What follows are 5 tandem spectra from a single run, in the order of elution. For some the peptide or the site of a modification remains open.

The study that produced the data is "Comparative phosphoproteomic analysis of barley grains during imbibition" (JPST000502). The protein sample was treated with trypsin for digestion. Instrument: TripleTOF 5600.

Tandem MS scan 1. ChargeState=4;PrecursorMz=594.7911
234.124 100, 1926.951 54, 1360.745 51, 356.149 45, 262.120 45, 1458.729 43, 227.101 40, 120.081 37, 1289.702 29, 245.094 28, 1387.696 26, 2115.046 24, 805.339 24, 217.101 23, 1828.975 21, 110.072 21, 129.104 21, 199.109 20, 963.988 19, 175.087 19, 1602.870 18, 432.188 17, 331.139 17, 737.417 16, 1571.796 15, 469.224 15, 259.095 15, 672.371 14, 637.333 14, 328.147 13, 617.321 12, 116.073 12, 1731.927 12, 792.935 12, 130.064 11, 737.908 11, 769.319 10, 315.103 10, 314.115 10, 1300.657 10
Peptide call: NFSTPEEIASGTSGRPRS(ph)FKK (35%); or NFSTPEEIASGTS(ph)GRPRSFKK (30%); or NFSTPEEIASGT(ph)SGRPRSFKK (20%); or NFSTPEEIAS(ph)GTSGRPRSFKK (10%)
These differ only in where the modification sits.
Explained peaks (first sequence): 234.124 = a(2)+; 1926.951 = y(17)+; 1360.745 = y(13)-H3PO4+; 356.149 = internal PEE; 262.120 = b(2)+; 1458.729 = y(13)+; 120.081 = immonium F; 1289.702 = y(12)-H3PO4+; 245.094 = b(2)-NH3+; 1387.696 = y(12)+; 2115.046 = y(19)+; 805.339 = b(7)+; 1828.975 = y(17)-H3PO4+; 129.104 = y(1)-H2O+; 199.109 = internal TP; 963.988 = y(17)++; 1602.870 = y(15)-H3PO4+; 432.188 = b(4)-H2O+; 331.139 = b(3)-H2O+; 737.417 = y(14)-H3PO4++; 259.095 = internal EE; 1731.927 = y(16)-H3PO4+; 1300.657 = y(11)+

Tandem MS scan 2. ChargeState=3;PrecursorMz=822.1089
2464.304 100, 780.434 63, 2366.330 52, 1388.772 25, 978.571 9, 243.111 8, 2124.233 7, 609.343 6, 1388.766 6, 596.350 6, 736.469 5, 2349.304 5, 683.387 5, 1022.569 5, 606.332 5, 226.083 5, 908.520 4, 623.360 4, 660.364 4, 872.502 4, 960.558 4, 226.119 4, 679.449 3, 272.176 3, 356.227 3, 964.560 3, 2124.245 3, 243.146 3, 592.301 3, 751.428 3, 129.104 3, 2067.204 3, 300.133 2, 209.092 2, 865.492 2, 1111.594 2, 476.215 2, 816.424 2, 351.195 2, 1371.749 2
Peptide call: NQGPLINKIPS(ph)SINKPSPINPR (55%); or NQGPLINKIPSS(ph)INKPSPINPR (45%)
These differ only in where the modification sits.
Explained peaks (first sequence): 2464.304 = precursor+; 780.434 = y(7)+; 978.571 = b(9)+; 243.111 = b(2)+; 2124.233 = y(20)-H3PO4+; 1388.766 = y(13)-H3PO4+; 596.350 = y(5)+; 683.387 = y(6)+; 1022.569 = y(9)+; 606.332 = b(6)-NH3+; 226.083 = b(2)-NH3+; 908.520 = y(8)+; 623.360 = b(6)+; 872.502 = y(16)-H3PO4++; 960.558 = b(9)-H2O+; 679.449 = internal PLINKI; 272.176 = y(2)+; 356.227 = internal INK; 751.428 = y(14)-H3PO4++; 2067.204 = y(19)-H3PO4+; 300.133 = b(3)+; 865.492 = b(8)+; 1111.594 = y(20)++; 816.424 = precursor-NH3+++

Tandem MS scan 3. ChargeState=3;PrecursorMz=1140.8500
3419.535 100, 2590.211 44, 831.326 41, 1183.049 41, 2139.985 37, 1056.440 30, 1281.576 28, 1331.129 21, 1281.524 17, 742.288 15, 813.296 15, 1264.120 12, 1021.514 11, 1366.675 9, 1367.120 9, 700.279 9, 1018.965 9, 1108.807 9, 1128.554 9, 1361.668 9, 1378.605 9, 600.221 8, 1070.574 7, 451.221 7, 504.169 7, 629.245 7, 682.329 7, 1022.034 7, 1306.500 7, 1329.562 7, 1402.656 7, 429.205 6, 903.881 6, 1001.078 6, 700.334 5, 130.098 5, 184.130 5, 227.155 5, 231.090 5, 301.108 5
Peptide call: AMDGQDAAAPQPGAPPPHPSS(ph)PLTQQAM(ox)ELEGK (30%); or AMDGQDAAAPQPGAPPPHPSSPLT(ph)QQAM(ox)ELEGK (20%); or AMDGQDAAAPQPGAPPPHPS(ph)SPLTQQAM(ox)ELEGK (10%)
These differ only in where the modification sits.
Explained peaks (first sequence): 2590.211 = y(24)+; 831.326 = b(9)+; 1183.049 = y(22)++; 2139.985 = y(19)+; 1056.440 = b(11)+; 1331.129 = y(25)++; 742.288 = b(8)-H2O+; 1021.514 = y(19)-H3PO4++; 1378.605 = b(15)+

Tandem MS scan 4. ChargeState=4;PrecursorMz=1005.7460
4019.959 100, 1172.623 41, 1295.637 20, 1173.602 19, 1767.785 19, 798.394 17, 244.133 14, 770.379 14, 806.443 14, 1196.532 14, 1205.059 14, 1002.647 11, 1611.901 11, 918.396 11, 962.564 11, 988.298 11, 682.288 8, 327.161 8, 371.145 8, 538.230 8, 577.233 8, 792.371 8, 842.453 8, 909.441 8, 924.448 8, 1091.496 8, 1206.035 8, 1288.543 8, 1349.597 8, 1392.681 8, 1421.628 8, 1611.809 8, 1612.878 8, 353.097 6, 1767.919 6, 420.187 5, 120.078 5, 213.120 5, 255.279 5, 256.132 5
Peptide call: AYGAQGHLPVSDVPHGS(ph)GTDAPTIPGTALPTQHLNLHGR (30%); or AYGAQGHLPVSDVPHGSGT(ph)DAPTIPGTALPTQHLNLHGR (15%); or AYGAQGHLPVSDVPHGSGTDAPT(ph)IPGTALPTQHLNLHGR (10%)
These differ only in where the modification sits.
Explained peaks (first sequence): 4019.959 = precursor+; 1172.623 = y(10)+; 1295.637 = b(13)+; 798.394 = b(8)+; 806.443 = y(15)++; 1196.532 = b(24)-NH3++; 1205.059 = b(24)++; 1611.901 = y(15)+; 1392.681 = b(14)+; 1611.809 = y(31)++; 420.187 = internal YGAQ; 256.132 = internal PGT

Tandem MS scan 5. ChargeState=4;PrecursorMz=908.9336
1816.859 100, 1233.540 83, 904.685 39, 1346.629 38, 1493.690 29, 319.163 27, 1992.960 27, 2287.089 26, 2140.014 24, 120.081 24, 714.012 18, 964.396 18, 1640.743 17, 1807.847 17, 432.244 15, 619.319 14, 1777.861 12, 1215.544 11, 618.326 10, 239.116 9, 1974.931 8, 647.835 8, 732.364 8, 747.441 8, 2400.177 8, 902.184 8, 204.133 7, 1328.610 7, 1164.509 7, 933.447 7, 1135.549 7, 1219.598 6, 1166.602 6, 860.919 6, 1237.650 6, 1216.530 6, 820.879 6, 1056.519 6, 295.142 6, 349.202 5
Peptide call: unidentified